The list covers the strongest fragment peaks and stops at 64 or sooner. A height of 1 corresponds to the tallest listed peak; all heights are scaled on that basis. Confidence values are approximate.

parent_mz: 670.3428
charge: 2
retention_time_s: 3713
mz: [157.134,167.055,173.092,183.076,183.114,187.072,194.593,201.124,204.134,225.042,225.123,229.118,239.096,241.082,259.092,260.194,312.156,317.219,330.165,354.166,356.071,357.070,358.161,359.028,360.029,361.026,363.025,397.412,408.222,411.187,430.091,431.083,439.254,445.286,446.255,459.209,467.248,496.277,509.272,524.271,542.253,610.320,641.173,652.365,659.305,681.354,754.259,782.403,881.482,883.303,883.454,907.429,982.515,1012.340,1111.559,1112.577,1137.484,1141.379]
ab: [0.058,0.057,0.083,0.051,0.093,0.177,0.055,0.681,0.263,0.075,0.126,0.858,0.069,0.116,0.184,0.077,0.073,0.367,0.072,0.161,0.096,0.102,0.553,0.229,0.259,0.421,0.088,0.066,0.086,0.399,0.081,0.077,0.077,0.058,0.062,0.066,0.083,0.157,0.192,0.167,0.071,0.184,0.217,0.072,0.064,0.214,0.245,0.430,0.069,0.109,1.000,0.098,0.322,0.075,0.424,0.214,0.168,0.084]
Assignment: VEEVTTATTGGFK
Chance of being right: 99%
Chemical formula: C58H94N14O22
Calculated mass: 1338.6667 Da
Mass error: +3.2 ppm
Explained intensity: 49%
Bond coverage: 8 of 12
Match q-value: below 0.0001
From protein: Small ribosomal subunit protein bS1 (rpsA, O67462)
Species: Aquifex aeolicus
Precursor neutral mass: 1338.671 Da
Fragment annotation: 173.092 -> int(TA), 201.124 -> a2+, 229.118 -> b2+, 241.082 -> int(EE-H2O), 259.092 -> int(EE), 330.165 -> a3+, 358.161 -> b3+, 408.222 -> y4+, 459.209 -> int(EEVT), 509.272 -> y5+, 610.320 -> y6+, 681.354 -> y7+, 782.403 -> y8+, 883.454 -> y9+, 982.515 -> y10+, 1111.559 -> y11+

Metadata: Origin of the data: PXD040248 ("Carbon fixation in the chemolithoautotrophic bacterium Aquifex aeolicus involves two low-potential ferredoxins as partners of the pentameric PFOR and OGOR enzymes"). The sample was prepared from Aquifex aeolicus. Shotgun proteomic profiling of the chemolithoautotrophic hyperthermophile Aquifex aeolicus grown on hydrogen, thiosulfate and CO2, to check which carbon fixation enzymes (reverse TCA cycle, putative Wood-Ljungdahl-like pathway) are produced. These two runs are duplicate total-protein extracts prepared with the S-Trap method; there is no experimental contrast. Conditions of this sample: strain: VF5; material: cells; medium: SME mineral medium with thiosulfate under H2/CO2; time: late exponential phase; extract: total protein extract (5% SDS), S-Trap digestion. Cleaved with trypsin. Acquired on Q Exactive with HCD.